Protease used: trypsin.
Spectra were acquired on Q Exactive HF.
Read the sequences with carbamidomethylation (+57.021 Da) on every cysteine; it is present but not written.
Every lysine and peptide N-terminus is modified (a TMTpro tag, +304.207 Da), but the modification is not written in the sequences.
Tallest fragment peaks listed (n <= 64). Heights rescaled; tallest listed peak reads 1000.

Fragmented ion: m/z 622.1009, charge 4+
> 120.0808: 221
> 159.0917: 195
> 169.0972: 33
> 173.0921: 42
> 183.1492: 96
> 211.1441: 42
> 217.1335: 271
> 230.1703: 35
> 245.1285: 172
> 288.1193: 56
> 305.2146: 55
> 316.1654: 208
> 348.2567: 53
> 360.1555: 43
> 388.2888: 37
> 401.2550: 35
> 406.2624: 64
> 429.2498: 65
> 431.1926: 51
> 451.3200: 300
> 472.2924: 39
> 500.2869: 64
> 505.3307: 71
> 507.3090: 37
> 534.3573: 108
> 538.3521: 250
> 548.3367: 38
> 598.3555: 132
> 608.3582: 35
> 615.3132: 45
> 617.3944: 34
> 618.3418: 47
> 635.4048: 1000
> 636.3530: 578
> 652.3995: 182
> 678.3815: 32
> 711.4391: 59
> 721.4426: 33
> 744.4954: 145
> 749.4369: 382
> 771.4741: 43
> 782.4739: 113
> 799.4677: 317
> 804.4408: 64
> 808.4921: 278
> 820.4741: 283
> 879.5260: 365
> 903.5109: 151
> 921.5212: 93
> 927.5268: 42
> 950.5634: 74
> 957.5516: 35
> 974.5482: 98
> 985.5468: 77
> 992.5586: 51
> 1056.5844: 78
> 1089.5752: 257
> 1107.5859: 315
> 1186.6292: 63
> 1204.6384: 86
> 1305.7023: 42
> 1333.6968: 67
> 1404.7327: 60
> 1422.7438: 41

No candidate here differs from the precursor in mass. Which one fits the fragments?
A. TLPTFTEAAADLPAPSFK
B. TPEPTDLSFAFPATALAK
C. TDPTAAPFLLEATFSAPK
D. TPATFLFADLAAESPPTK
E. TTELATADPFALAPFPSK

E, i.e. TTELATADPFALAPFPSK. Number of matched b and y ions: 5 for A, 3 for B, 3 for C, 2 for D and 16 for E.

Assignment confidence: very high, 99%
Peak identities:
  635.40 y3
  636.35 b3
  749.44 b4
  879.53 y5
  1107.59 b8
  451.32 y1
  820.47 b5
  217.13 int(PF-CO)
  1089.58 b8-H2O
  538.35 y2
  120.08 immonium F
  316.17 int(PFA)
  245.13 int(PF)
  903.51 b6-H2O
  782.47 y4
  974.55 b7-H2O
  921.52 b6
  1204.64 b9
  950.56 y6
  1333.70 b10-H2O
  429.25 int(PFAL)
  406.26 b1
  500.29 int(PFALA)
  1186.63 b9-H2O
  1404.73 b11-H2O
  288.12 int(TAD)
  305.21 tag ion
  992.56 b7
  431.19 int(ADPF)
  618.34 b3-H2O
  360.16 int(DPF)
  173.09 int(AT)
  1422.74 b11
  507.31 b2
  608.36 a3
  617.39 y3-H2O
  721.44 a4
  169.10 int(AP)